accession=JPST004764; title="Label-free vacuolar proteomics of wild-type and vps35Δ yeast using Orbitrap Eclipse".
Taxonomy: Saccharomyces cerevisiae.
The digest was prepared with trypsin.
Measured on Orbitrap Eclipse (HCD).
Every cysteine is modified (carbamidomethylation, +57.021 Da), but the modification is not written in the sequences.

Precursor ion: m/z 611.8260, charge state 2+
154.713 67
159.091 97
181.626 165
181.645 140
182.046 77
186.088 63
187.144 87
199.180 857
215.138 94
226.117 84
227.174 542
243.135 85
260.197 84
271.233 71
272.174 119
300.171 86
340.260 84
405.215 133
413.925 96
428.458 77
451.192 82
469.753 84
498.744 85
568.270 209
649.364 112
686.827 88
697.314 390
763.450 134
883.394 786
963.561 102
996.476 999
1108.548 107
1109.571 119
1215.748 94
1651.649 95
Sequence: IILWEYNGSK
Match probability: 99%
Other contenders: none close
Chemical formula: C58H87N13O16
Precursor error: -1.6 ppm
Cleavages seen: 6 of 9
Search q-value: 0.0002
Protein match: Phosphatidylinositol 3-kinase VPS34 (VPS34, P22543)
Species: Saccharomyces cerevisiae
Residues the ladder does not order: N7-K10
Assignments: 996.48 [y8] | 199.18 [a2] | 883.39 [y7] | 227.17 [b2] | 697.31 [y6] | 568.27 [y5] | 405.22 [y4] | 272.17 [internal LW-CO] | 1109.57 [y9] | 159.09 [imm(W)] | 300.17 [internal LW] | 498.74 [y8²⁺] | 340.26 [b3]